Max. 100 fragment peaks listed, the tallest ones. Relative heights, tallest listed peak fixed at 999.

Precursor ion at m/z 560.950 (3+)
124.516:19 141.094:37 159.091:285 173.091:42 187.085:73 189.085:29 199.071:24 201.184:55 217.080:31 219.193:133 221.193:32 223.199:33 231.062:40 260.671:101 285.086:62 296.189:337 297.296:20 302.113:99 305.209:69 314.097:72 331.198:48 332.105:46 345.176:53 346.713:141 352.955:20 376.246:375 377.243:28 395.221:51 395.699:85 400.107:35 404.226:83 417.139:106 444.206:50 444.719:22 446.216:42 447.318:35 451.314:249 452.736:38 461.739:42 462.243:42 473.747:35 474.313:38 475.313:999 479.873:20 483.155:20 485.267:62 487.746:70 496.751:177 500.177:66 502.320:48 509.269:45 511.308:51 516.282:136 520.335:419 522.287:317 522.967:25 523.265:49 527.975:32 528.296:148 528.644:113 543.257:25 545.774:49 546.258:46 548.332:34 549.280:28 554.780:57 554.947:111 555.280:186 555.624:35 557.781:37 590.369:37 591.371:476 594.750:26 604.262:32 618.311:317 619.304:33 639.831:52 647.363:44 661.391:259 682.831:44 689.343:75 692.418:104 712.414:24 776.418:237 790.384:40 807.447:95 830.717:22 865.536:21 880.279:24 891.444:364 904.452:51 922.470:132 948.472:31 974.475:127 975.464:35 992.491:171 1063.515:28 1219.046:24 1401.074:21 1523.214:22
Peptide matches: {"(itraq8)-AVWDDTAS(ph)K(itraq8)": "near certain, 99%"}
Modified residues: an iTRAQ 8-plex tag on the N-terminus, phosphorylation on S8 and an iTRAQ 8-plex tag on K9; Theoretical neutral mass: 1679.8381 Da; Matched intensity: 68%; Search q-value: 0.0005; Source protein: AAA+ ATPase domain-containing protein (PTTT1_LOCUS62, A0A8J9X0E9); Position in protein: 321-329; Measured neutral mass: 1679.828 Da; Order not fixed by the main ion series: none
Peak identities: y1+ (451.314), y2+ (618.311), y3+ (689.343), y3++ (345.176), y4++ (395.699), b1+ (376.246), b2+ (475.313), b3+ (661.391), b4+ (776.418), b5+ (891.444), b6+ (992.491), b7+ (1063.515), y2-H3PO4+ (520.335), y2-H3PO4++ (260.671), y3-H3PO4+ (591.371), y3-H3PO4++ (296.189), y4-H3PO4+ (692.418), y4-H3PO4++ (346.713), y5-H3PO4+ (807.447), y5-H3PO4++ (404.226), y5-H2O++ (444.206), y6-H3PO4+ (922.470), y6-H3PO4++ (461.739), y7-H3PO4++ (554.780), b6-H2O+ (974.475), a2+ (447.318), precursor-H2O+++ (554.947), internal TA (173.091), internal DT-CO (189.085), internal DT-H2O (199.071), internal DT (217.080), internal WD (302.113), internal DDT-H2O (314.097), internal DDT (332.105), internal WDD (417.139), imm W (159.091), intact tag (305.209), y6-H3PO4++ iso1 (462.243), precursor-H2O+++ iso1 (555.280)

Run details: The origin of the sample is Phaeodactylum tricornutum. Experimental condition: material: cells. Protease for the digest: trypsin. Instrument: LTQ Orbitrap Velos.